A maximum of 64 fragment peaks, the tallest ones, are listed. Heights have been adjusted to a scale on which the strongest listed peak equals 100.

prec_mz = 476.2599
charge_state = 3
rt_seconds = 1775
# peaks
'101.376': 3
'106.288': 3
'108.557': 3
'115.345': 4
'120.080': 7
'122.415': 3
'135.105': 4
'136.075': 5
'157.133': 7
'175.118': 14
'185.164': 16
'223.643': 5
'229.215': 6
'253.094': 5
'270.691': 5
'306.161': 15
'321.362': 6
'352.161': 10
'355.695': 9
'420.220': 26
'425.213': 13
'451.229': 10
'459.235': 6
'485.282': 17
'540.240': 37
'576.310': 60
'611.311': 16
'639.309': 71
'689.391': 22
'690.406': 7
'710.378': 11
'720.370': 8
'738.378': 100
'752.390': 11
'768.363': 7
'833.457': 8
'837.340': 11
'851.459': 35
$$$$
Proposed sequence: STVHDVVLVGGSTR, probability 0.99
Modified residues: none
Formula: C60H103N19O21
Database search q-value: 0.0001
Matched peaks:
ion	m/z
y1	175.118
internal HD	253.094
internal VHD	352.161
y4	420.220
b4	425.213
internal VHDV	451.229
y5-H2O	459.235
b5	540.240
y6	576.310
a6	611.311
b6	639.309
y7	689.391
a7	710.378
b7-H2O	720.370
b7	738.378
b8-H2O	833.457
b8	851.459

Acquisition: The biological source of the sample is Arabidopsis thaliana. Proteolysis was carried out with trypsin. Run on Orbitrap Eclipse, fragmented with HCD.